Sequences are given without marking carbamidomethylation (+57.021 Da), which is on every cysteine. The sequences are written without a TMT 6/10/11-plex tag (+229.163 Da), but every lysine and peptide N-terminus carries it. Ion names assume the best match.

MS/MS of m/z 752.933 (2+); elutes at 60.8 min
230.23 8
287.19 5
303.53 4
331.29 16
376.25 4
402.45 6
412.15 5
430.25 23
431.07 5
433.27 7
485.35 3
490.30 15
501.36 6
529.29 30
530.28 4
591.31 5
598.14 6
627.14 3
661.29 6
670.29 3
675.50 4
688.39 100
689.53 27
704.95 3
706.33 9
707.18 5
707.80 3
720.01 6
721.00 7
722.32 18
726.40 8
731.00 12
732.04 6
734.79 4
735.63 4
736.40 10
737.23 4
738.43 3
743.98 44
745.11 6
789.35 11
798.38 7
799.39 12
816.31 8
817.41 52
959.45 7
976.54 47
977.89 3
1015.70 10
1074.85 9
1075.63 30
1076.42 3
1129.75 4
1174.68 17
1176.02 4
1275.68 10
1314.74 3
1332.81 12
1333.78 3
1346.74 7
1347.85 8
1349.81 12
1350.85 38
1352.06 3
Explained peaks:
* 376.25 = y1 +K
* 433.27 = y2 +G
* 490.30 = y3 +G
* 591.31 = y4 +T
* 688.39 = y5 +P
* 976.54 = y7 +CQ
* 1075.63 = y8 +V
* 1174.68 = y9 +V
* 331.29 = b1 +T
* 430.25 = b2 +V
* 529.29 = b3 +V
* 817.41 = b5 +CQ
* 1015.70 = b7 +PT
* 1129.75 = b9 +GG
* 670.29 = y5-H2O
* 798.38 = y6-H2O
* 959.45 = y7-NH3
* 402.45 = a2
* 501.36 = a3
* 661.29 = a4
* 799.39 = b5-H2O or y6-NH3
* 743.98 = p-H2O 2+
* 431.07 = b2 isotope
* 530.28 = b3 isotope
Candidate: TVVCQPTGGK
Posterior probability: 99%
Mods: only the fixed ones; Calculated mass: 1503.8485 Da; Bond coverage: 8 of 9; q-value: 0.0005; Protein match: 40S ribosomal protein S27 (PAPYR_833, A0ABQ8UUK6); Species: Paratrimastix pyriformis

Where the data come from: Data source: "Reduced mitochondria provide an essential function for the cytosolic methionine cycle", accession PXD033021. This one is from Paratrimastix pyriformis. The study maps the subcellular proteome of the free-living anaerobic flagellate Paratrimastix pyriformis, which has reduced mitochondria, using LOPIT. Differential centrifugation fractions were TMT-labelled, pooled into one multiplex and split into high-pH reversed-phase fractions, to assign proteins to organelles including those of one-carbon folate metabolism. Experimental condition: material: cells; tmt channels: differential centrifugation subcellular fractions (LOPIT). Protease for the digest: trypsin. Data were collected with CID fragmentation on Orbitrap Fusion. Fragment m/z values are accurate only to about 0.5.